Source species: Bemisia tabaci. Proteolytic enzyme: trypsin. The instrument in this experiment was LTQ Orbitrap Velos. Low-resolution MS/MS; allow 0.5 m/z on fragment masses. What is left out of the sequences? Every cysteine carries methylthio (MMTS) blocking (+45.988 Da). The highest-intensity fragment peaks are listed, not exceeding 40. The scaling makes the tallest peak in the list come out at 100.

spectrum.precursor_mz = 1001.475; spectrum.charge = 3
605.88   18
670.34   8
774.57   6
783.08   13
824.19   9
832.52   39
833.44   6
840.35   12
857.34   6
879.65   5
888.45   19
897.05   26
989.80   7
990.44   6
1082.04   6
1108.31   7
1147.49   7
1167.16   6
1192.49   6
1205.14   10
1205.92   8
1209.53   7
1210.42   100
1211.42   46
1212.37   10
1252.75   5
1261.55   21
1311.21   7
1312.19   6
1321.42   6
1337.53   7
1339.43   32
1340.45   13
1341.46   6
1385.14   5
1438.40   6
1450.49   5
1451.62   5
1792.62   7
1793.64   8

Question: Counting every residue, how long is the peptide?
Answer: 28 amino acid residues.

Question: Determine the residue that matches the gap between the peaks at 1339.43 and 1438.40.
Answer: That is a gap of 98.97, so it matches valine (V) (residue mass 99.07).

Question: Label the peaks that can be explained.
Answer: {"840.35": "y8+", "1210.42": "y12+", "1339.43": "y13+ +E", "1438.40": "y14+ +V", "1147.49": "y22++", "1205.14": "y23++ +D", "1261.55": "y24++ +I", "1311.21": "y25++ +V", "824.19": "b7+", "1108.31": "b10+ +GKV", "1209.53": "b11+ +T", "1337.53": "b12+ +Q", "1450.49": "b13+ +L", "832.52": "b15++ +NV", "1792.62": "b16+ +E", "897.05": "b16++", "1082.04": "b20++", "1167.16": "b22++ +GL", "1385.14": "b26++", "1321.42": "y13-H2O+", "783.08": "y7+ or b14++", "1211.42": "y12+ iso1", "1340.45": "y13+ iso1", "1451.62": "b13+ iso1"}

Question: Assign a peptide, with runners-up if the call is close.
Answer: YSMVIDDGKVTQLNVEPDGTGLSCSLSK
Match confidence: 99%

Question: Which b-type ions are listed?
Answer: b7, b10, b11, b12, b13, b15, b16, b20, b22 and b26.